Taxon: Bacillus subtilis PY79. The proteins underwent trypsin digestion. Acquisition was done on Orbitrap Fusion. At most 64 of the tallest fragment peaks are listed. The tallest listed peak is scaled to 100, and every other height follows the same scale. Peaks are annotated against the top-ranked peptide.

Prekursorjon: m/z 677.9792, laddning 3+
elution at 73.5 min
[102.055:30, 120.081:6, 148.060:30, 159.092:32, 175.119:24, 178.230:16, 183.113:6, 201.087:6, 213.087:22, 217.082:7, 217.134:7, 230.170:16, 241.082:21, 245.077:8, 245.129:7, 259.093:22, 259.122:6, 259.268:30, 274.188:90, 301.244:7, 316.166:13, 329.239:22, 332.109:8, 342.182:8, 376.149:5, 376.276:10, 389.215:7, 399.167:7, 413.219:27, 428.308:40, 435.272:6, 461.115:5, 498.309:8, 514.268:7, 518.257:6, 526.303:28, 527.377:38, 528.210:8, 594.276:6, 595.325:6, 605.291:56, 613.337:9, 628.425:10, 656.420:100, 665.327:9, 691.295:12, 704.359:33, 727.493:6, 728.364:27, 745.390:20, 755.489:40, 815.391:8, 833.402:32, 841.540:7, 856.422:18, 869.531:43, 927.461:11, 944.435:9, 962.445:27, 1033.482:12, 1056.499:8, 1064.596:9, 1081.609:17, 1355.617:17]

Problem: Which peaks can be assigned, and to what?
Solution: 102.055: immonium E, 148.060: y1, 159.092: immonium W, 230.170: tag ion, 259.093: y2-H2O, 301.244: a1, 329.239: b1, 399.167: int PDW, 428.308: b2, 527.377: b3, 528.210: int PDWE, 628.425: a4, 656.420: b4, 727.493: a5, 755.489: b5, 841.540: a6, 869.531: b6, 1081.609: b8

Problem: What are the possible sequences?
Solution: (tmt)-VVVEVNPDWEEDDEE - secure

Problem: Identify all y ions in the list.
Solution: y1.

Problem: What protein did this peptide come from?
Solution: Spore coat protein E (cotE, P14016), residues 143 to 157.